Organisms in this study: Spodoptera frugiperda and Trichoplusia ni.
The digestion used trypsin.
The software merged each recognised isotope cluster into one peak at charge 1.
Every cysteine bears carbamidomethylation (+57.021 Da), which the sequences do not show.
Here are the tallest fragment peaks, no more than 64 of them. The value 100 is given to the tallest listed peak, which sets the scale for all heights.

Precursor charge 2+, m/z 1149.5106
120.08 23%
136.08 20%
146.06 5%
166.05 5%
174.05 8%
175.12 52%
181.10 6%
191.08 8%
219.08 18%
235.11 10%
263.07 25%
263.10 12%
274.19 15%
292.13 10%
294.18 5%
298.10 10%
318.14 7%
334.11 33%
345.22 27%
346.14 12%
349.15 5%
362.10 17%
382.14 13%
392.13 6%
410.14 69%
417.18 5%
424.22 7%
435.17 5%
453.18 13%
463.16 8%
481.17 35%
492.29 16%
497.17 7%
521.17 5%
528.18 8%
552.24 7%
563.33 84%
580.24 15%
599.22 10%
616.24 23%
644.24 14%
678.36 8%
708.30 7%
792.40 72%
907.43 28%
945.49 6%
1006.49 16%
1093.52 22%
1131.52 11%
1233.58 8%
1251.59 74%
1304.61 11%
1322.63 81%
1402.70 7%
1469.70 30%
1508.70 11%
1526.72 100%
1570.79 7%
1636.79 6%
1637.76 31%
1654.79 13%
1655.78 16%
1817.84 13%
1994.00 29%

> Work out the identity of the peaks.
175.12: y1 | 274.19: y2 | 345.22: y3 | 492.29: y4 | 563.33: y5 | 678.36: y6 | 792.40: y7 | 907.43: y8 | 1006.49: y9 | 1093.52: y10 | 1251.59: y12 | 1322.63: y13 | 1469.70: y14 | 1526.72: y15 | 1654.79: y16 | 1817.84: y17 | 263.10: b2 | 410.14: b3 | 481.17: b4 | 644.24: b5 | 1233.58: y12-H2O | 1304.61: y13-H2O | 1508.70: y15-H2O | 1637.76: y16-NH3 | 346.14: b3-CH4SO | 392.13: b3-H2O | 417.18: b4-CH4SO | 463.16: b4-H2O | 580.24: b5-CH4SO | 708.30: b6-CH4SO | 235.11: a2 | 382.14: a3 | 453.18: a4 | 616.24: a5 | 191.08: int M[Oxidation]A-CO | 219.08: int M[Oxidation]A | 263.07: int DM[Oxidation] | 292.13: int YQ | 334.11: int DM[Oxidation]A | 349.15: int YQG | 497.17: int DM[Oxidation]AY | 120.08: imm(F) | 136.08: imm(Y)

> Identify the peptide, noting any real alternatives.
1) FDM[Oxidation]AYQGFATGSVDNDAFAVR - 0.99

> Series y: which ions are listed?
y1, y2, y3, y4, y5, y6, y7, y8, y9, y10, y12, y13, y14, y15, y16 and y17.

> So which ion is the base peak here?
The signal at m/z 1526.72 corresponds to y15, namely the last 15 residues (GFATGSVDNDAFAVR), charge 1+.

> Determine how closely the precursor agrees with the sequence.
Calculated m/z 1149.5102 implies an error of +0.3 ppm.